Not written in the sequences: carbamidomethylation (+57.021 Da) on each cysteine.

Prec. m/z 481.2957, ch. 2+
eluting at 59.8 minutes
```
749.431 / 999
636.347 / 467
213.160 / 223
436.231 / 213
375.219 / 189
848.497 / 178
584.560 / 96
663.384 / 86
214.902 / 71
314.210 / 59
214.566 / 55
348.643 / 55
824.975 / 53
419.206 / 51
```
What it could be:
  LVIK[Lactyl]NFR (0.75)
Neutral mass: 960.577 Da
Annotation: 213.160 = b2, 314.210 = int(IK[Lactyl]), 375.219 = y5^2+, 419.206 = y3-NH3, 436.231 = y3, 636.347 = y4, 749.431 = y5, 848.497 = y6

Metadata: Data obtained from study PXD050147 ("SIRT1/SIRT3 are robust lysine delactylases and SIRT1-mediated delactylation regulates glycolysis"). Taxon: Homo sapiens. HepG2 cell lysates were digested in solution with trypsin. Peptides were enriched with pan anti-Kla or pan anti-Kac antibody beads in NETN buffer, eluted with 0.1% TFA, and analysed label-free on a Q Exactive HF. Recorded for this sample: strain: HepG2; material: cells; health: hepatoblastoma; genotype: SIRT1 knockout; extract: lysine lactylation peptide enrichment (pan anti-Kla). Protein cleavage by trypsin. Acquired on Q Exactive HF with HCD.